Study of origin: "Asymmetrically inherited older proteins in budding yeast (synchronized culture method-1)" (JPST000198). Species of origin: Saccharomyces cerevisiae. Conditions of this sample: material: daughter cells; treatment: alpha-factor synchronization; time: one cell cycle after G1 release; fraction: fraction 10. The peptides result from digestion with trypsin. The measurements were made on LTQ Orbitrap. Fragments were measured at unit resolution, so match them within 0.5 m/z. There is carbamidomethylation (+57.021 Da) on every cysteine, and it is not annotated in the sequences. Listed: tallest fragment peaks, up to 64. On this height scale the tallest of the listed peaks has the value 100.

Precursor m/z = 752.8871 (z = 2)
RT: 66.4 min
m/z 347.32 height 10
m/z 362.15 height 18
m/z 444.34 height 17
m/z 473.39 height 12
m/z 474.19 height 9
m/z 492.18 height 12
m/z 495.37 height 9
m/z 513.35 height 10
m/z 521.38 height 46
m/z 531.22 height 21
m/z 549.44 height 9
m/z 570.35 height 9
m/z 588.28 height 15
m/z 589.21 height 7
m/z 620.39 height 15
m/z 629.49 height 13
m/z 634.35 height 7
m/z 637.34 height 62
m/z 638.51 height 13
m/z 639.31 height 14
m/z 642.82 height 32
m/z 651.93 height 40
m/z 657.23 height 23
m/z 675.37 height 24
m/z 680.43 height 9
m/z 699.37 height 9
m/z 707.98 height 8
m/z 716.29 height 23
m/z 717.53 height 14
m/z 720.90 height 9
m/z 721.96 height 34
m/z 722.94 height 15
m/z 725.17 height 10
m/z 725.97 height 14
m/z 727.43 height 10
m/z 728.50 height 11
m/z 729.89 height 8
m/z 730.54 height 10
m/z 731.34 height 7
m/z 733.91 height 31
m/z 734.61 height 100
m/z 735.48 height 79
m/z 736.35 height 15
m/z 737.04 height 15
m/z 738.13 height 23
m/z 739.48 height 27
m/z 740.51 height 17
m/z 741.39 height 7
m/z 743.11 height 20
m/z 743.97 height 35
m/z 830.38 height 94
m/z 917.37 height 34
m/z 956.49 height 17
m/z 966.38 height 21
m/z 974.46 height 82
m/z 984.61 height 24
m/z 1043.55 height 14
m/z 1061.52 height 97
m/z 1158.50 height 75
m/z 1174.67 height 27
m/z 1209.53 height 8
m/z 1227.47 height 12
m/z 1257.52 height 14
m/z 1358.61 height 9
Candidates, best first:
1. TTQLSGSPLVNEMK	99%
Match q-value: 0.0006 | Protein match: Phosphopantothenoylcysteine decarboxylase subunit SIS2 (SIS2, P36024) | Species: Saccharomyces cerevisiae | Measured neutral mass: 1503.760 Da | Residues whose order the peaks leave open: P8-L9, N11-E12
Fragment annotation:
mz,ion
444.34,b4+
513.35,b5-H2O+
521.38,y4+
531.22,b5+
570.35,b6-H2O+
588.28,b6+
589.21,b6+ isotope
620.39,y5+
651.93,y12++
657.23,b7-H2O+
675.37,b7+
716.29,y6-NH3+
743.97,p-H2O++
830.38,y7+
917.37,y8+
956.49,y9-H2O+ or a10+
966.38,b10-H2O+
974.46,y9+
984.61,b10+
1043.55,y10-H2O+
1061.52,y10+
1174.67,y11+
1209.53,b12-H2O+
1227.47,b12+
1358.61,b13+